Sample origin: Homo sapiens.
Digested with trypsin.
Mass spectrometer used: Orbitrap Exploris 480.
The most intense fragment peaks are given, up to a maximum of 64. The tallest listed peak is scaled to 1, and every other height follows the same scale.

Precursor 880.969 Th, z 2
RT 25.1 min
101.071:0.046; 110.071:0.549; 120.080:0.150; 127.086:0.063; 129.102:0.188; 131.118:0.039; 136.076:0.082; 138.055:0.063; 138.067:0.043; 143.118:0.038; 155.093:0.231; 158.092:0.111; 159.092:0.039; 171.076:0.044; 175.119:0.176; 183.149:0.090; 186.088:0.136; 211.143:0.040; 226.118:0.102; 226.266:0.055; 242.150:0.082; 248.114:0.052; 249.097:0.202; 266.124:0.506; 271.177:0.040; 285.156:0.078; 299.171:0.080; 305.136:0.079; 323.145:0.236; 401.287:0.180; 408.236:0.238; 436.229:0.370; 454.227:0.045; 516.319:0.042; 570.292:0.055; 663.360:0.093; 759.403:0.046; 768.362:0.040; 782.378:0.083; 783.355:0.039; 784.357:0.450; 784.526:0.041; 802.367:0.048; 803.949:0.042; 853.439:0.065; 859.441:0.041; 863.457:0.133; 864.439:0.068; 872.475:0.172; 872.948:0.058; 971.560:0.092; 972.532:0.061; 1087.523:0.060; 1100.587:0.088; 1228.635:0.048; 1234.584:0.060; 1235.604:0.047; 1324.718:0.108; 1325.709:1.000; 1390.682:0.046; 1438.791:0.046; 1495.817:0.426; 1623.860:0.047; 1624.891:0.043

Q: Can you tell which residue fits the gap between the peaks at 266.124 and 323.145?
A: The spacing comes out at 57.021. That corresponds to glycine (G), residue mass 57.021.

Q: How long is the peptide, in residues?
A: Residue count: 15.

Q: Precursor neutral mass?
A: 1759.923 Da, the result of (m/z minus 1.00728) times 2.

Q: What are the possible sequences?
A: HQGLPQEVLNEN(deam)LLR - strong, 95%

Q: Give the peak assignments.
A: 175.119 [y1]; 401.287 [y3]; 516.319 [y4]; 759.403 [y6]; 872.475 [y7]; 971.560 [y8]; 1100.587 [y9]; 1228.635 [y10]; 1325.709 [y11]; 663.360 [y11^2+]; 1438.791 [y12]; 1495.817 [y13]; 1623.860 [y14]; 266.124 [b2]; 323.145 [b3]; 436.229 [b4]; 158.092 [y1-NH3]; 271.177 [y2-NH3]; 248.114 [b2-H2O]; 249.097 [b2-NH3]; 305.136 [b3-H2O]; 408.236 [a4]; 183.149 [int(LP-CO)]; 186.088 [int(QG)]; 211.143 [int(LP)]; 226.118 [int(PQ)]; 299.171 [int(QGL)]; 454.227 [int(PQEV)]; 101.071 [Q immonium]; 110.071 [H immonium]

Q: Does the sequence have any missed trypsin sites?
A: No missed cleavages.

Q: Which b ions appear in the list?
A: b2, b3 and b4.

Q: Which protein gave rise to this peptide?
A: Alpha-S1-casein (CSN1S1, P02662, Bos taurus), residues 23 to 37.

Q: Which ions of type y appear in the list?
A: y1, y3, y4, y6, y7, y8, y9, y10, y11, y12, y13 and y14.